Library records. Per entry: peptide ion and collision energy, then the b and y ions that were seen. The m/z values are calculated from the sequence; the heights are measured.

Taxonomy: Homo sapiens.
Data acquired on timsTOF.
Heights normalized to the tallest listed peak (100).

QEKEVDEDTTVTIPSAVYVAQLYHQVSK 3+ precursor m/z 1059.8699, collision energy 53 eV
> 461.272 = 45 y_4
> 515.246 = 69 b_4
> 588.257 = 87 b_10++
> 614.314 = 61 b_5
> 668.356 = 87 y_11++
> 688.315 = 100 b_12++
> 729.341 = 50 b_6
> 761.394 = 41 y_6
> 845.452 = 53 y_15++
> 973.411 = 67 b_8
> 1002.537 = 38 y_8
> 1073.574 = 37 y_9
> 1074.459 = 35 b_9
> 1172.642 = 51 y_10
> 1274.575 = 23 b_11
> 1335.706 = 63 y_11

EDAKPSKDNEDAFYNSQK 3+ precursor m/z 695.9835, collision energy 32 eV
> 316.114 = 51 b_3
> 436.211 = 51 b_8++
> 639.310 = 65 y_5
> 724.320 = 67 b_13++
> 821.871 = 100 y_14++
> 857.415 = 47 y_7
> 885.918 = 86 y_15++
> 921.437 = 72 y_16++
> 972.442 = 42 y_8
> 985.458 = 48 b_9

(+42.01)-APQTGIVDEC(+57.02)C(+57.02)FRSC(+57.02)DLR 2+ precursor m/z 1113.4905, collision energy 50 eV
> 440.214 = 100 b_4
> 650.293 = 78 y_5
> 953.457 = 73 b_9
> 1113.488 = 78 b_10
> 1113.493 = 60 y_8

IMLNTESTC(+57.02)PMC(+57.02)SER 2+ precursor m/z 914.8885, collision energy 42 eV
> 358.216 = 68 b_3
> 551.224 = 95 y_4
> 702.349 = 65 b_6
> 779.317 = 81 y_6
> 890.429 = 16 b_8
> 939.348 = 100 y_7
> 1040.396 = 65 y_8
> 1256.470 = 49 y_10

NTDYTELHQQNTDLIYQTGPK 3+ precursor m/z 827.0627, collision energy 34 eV
> 331.125 = 58 b_3
> 402.235 = 34 y_4
> 494.188 = 33 b_4
> 530.293 = 14 y_5
> 693.357 = 27 y_6
> 806.441 = 73 y_7
> 878.455 = 100 y_15++
> 942.976 = 86 y_16++
> 993.500 = 47 y_17++
> 1034.552 = 24 y_9
> 1075.032 = 41 y_18++
> 1102.480 = 8 b_9
> 1132.545 = 41 y_19++

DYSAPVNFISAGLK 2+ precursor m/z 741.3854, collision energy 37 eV
> 279.098 = 38 b_2
> 366.130 = 50 b_3
> 437.167 = 100 b_4
> 475.287 = 42 y_5
> 534.219 = 21 b_5
> 588.372 = 70 y_6
> 735.440 = 38 y_7
> 849.483 = 44 y_8
> 948.551 = 49 y_9
> 1007.483 = 22 b_9
> 1045.604 = 56 y_10
> 1116.641 = 32 y_11
> 1203.673 = 44 y_12

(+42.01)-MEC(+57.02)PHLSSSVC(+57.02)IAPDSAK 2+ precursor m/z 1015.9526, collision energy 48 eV
> 517.262 = 94 y_5
> 588.299 = 50 y_6
> 697.243 = 70 b_5
> 810.327 = 27 b_6
> 861.413 = 65 y_8
> 897.359 = 35 b_7
> 960.482 = 100 y_9
> 1047.514 = 12 y_10
> 1134.546 = 39 y_11
> 1170.492 = 11 b_10
> 1221.578 = 12 y_12
> 1330.522 = 46 b_11

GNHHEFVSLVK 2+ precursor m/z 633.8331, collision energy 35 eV
> 359.265 = 47 y_3
> 446.189 = 49 b_4
> 446.297 = 23 y_4
> 545.366 = 42 y_5
> 575.232 = 32 b_5
> 692.434 = 40 y_6
> 722.300 = 42 b_6
> 821.369 = 36 b_7
> 821.477 = 37 y_7
> 958.536 = 100 y_8
> 1021.485 = 19 b_9

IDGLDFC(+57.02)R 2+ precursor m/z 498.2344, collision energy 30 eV
> 286.140 = 30 b_3
> 482.218 = 61 y_3
> 597.245 = 49 y_4
> 767.350 = 37 y_6
> 882.377 = 100 y_7

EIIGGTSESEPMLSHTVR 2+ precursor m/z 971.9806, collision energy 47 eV
> 356.218 = 92 b_3
> 599.326 = 100 y_5
> 658.341 = 59 b_7
> 940.503 = 10 y_8
> 1156.578 = 53 y_10

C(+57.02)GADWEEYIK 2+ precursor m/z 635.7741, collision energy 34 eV
> 218.059 = 85 b_2
> 260.197 = 51 y_2
> 289.096 = 63 b_3
> 404.123 = 27 b_4
> 423.260 = 52 y_3
> 552.303 = 100 y_4
> 590.203 = 62 b_5
> 681.345 = 63 y_5
> 848.288 = 43 b_7
> 867.425 = 51 y_6
> 982.452 = 89 y_7
> 1053.489 = 20 y_8
> 1110.510 = 7 y_9